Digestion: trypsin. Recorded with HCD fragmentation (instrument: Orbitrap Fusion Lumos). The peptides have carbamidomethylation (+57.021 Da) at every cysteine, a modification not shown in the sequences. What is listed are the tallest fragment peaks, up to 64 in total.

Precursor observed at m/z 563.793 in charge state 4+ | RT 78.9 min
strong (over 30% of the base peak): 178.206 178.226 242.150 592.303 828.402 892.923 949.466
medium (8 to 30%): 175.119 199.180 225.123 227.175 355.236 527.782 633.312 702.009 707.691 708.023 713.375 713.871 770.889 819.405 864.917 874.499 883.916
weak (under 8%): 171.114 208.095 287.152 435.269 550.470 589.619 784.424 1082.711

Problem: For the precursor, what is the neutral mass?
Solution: 2251.143 Da. Working: subtract the proton mass 1.00728 from the m/z, then multiply by 4.

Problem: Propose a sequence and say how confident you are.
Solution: {"LQLLEDDK(+114.04)ENRYWIFR": "99%"}

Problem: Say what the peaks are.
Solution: y1 175.119, int. LL-CO 199.180, b2-NH3 225.123, int. LL 227.175, b2 242.150, b3 355.236, y3 435.269, y7^2 527.782, y8^2 592.303, y13^3 633.312, y9^2 713.375, y9^2+i 713.871, y10^2 770.889, y5 784.424, y11-H2O^2 819.405, y11^2 828.402, y12-H2O^2 883.916, y12^2 892.923, y13^2 949.466

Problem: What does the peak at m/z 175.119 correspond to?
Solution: m/z 175.119, ion y1, the last residue (R), charge 1+.

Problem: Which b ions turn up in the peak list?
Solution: b2 and b3.

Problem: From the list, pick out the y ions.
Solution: y1, y3, y5, y7, y8, y9, y10, y11, y12 and y13.

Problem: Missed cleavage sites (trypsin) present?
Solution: 1 missed: after R11.